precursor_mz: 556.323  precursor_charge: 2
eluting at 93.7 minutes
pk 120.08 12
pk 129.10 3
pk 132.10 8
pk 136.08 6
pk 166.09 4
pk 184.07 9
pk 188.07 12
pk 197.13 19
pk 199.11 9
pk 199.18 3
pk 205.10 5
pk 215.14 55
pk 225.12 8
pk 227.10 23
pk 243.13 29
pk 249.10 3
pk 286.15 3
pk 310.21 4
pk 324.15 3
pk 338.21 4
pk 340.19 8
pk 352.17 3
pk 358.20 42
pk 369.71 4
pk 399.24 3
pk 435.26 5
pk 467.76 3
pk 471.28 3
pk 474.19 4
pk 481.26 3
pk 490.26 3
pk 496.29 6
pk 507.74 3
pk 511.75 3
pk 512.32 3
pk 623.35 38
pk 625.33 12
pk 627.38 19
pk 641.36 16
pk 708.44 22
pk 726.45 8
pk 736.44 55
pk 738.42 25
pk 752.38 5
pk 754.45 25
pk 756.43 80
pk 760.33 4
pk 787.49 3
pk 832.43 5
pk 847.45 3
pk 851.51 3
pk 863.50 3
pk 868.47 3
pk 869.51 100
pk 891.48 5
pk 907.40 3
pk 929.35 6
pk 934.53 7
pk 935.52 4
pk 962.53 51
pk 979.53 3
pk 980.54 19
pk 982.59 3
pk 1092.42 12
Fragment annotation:
132.10: y1 +L
358.20: y3 +PE
471.28: y4 +I
627.38: y5 +R
756.43: y6 +E
869.51: y7 +I
435.26: y7(2+)
982.59: y8 +L
243.13: b2 +EL
641.36: b5 +IER
754.45: b6 +I
851.51: b7 +P
980.54: b8 +E
340.19: y3-H2O
738.42: y6-H2O
369.71: y6-H2O(2+)
225.12: b2-H2O
338.21: b3-H2O
623.35: b5-H2O
736.44: b6-H2O
962.53: b8-H2O
215.14: a2
726.45: a6
199.11: PE-CO internal
227.10: PE internal
286.15: ER internal
399.24: IER internal
496.29: ERIP internal
512.32: LIER internal
Top candidate: ELIERIPEL, confident
Modified residues: none
Molecular formula: C50H86N12O16
Calculated monoisotopic mass: 1110.6285 Da
Share of listed intensity explained: 76%
Bond coverage: 8 of 8
From protein: Transferrin receptor protein 1 (TFRC, P02786)
Protein positions: 575-583
Observed mass: 1110.631 Da
Order not shown by the fragments: none

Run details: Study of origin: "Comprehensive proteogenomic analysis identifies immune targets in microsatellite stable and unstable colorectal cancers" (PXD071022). Sample from Homo sapiens. Conditions of this sample: material: primary tumor tissue (colon); clinical group: colorectal adenocarcinoma; extract: HLA class I peptides (W6/32 immunoprecipitation). There was no protease digestion in this experiment. Spectrometer: Orbitrap Ascend.